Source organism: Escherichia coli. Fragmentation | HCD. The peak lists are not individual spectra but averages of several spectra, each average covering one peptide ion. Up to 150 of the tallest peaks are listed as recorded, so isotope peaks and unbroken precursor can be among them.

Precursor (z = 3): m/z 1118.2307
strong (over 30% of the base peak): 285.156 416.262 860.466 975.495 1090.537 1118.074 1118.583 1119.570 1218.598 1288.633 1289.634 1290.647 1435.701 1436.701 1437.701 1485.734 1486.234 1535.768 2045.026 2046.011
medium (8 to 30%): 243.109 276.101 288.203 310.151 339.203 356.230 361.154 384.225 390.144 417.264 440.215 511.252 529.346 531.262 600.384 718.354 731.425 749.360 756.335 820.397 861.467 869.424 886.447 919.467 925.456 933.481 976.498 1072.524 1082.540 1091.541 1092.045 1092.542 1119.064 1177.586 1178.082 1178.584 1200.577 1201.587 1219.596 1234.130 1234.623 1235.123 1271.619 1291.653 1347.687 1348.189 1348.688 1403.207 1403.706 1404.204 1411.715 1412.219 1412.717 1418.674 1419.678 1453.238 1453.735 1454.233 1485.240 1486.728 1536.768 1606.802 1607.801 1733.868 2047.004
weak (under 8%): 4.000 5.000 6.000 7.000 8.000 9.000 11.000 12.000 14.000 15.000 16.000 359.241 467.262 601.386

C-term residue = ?
That is arginine (R).

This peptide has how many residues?
The peptide has 31 residues.

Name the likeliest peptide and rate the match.
#1 GLNVM(ox)QNLLTAHPDVQAVFAQNDEMALGALR - 99%

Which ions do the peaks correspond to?
288.203 → y2
359.241 → y3
416.262 → y4
529.346 → y5
600.384 → y6
731.425 → y7
860.466 → y8
975.495 → y9
1288.633 → y12
1435.701 → y13
718.354 → y13^2+
1733.868 → y16
2045.026 → y19
1177.586 → y22^2+
1234.130 → y23^2+
1347.687 → y25^2+
1411.715 → y26^2+
1485.240 → y27^2+
285.156 → b3
384.225 → b4
531.262 → b5
886.447 → b8
1200.577 → y11-NH3
1418.674 → y13-NH3
1403.207 → y26-NH3^2+
1453.238 → y27-CH4SO^2+
467.262 → b5-CH4SO
756.335 → b7-NH3
869.424 → b8-NH3
356.230 → a4
243.109 → int(QN)
276.101 → int(M(ox)Q)
310.151 → int(TAH)
361.154 → int(NVM(ox))
390.144 → int(M(ox)QN)
440.215 → int(PDVQ)
511.252 → int(PDVQA)
417.264 → y4 isotope
601.386 → y6 isotope
861.467 → y8 isotope
976.498 → y9 isotope
1178.082 → y22^2+ isotope
1178.584 → y22^2+ 2nd isotope
1201.587 → y11-NH3 isotope
1234.623 → y23^2+ isotope
1235.123 → y23^2+ 2nd isotope
1289.634 → y12 isotope
1290.647 → y12 2nd isotope
1291.653 → y12 3rd isotope
1348.189 → y25^2+ isotope
1348.688 → y25^2+ 2nd isotope
1403.706 → y26-NH3^2+ isotope
1404.204 → y26-NH3^2+ 2nd isotope
1412.219 → y26^2+ isotope
1412.717 → y26^2+ 2nd isotope
1419.678 → y13-NH3 isotope
1436.701 → y13 isotope
1437.701 → y13 2nd isotope
1453.735 → y27-CH4SO^2+ isotope
1454.233 → y27-CH4SO^2+ 2nd isotope
1485.734 → y27^2+ isotope
1486.234 → y27^2+ 2nd isotope
1486.728 → y27^2+ 3rd isotope
2046.011 → y19 isotope
2047.004 → y19 2nd isotope

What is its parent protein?
Ribose import binding protein RbsB (rbsB, P02925), residues 194 to 224.